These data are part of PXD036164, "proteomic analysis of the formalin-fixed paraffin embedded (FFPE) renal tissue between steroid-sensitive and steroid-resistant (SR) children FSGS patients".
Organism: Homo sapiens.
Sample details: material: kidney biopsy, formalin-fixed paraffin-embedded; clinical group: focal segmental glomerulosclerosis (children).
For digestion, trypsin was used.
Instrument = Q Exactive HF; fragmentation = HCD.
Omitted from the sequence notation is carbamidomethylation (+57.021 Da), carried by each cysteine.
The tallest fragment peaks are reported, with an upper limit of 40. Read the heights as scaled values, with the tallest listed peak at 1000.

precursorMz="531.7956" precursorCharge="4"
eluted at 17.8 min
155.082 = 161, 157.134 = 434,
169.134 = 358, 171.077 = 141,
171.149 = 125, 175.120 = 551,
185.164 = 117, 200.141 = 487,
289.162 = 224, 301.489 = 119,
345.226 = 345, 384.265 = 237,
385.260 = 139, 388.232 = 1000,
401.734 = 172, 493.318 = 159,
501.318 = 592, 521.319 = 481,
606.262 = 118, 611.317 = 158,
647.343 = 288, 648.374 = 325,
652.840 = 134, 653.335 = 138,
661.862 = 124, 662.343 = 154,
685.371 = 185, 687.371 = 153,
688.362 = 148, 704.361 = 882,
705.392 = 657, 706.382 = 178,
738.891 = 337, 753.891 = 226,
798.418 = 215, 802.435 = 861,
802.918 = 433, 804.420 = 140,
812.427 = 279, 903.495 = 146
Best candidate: ALGK[Methyl]HPVSCK[Methyl]DTPGFIVNR (likely, 65%) or ALGK[Methyl]HPVSCKD[Methyl]TPGFIVNR (long shot, 20%)
Species: Homo sapiens
Fragment annotation under the best match:
155.082 = 161 internal-PG, 157.134 = 434 a2+,
169.134 = 358 unknown, 171.077 = 141 unknown,
171.149 = 125 unknown, 175.120 = 551 y1+,
185.164 = 117 unknown, 200.141 = 487 internal-GK[Methyl],
289.162 = 224 y2+, 301.489 = 119 unknown,
345.226 = 345 unknown, 384.265 = 237 b4+,
385.260 = 139 unknown, 388.232 = 1000 y3+,
401.734 = 172 y7++, 493.318 = 159 unknown,
501.318 = 592 y4+, 521.319 = 481 b5+,
606.262 = 118 unknown, 611.317 = 158 b11++,
647.343 = 288 y17+++, 648.374 = 325 y5+,
652.840 = 134 b12-H2O++, 653.335 = 138 b12-NH3++,
661.862 = 124 unknown, 662.343 = 154 unknown,
685.371 = 185 unknown, 687.371 = 153 unknown,
688.362 = 148 unknown, 704.361 = 882 y12++,
705.392 = 657 y6+, 706.382 = 178 unknown,
738.891 = 337 b14++, 753.891 = 226 y13++,
798.418 = 215 unknown, 802.435 = 861 unknown,
802.918 = 433 unknown, 804.420 = 140 unknown,
812.427 = 279 b15++, 903.495 = 146 y8+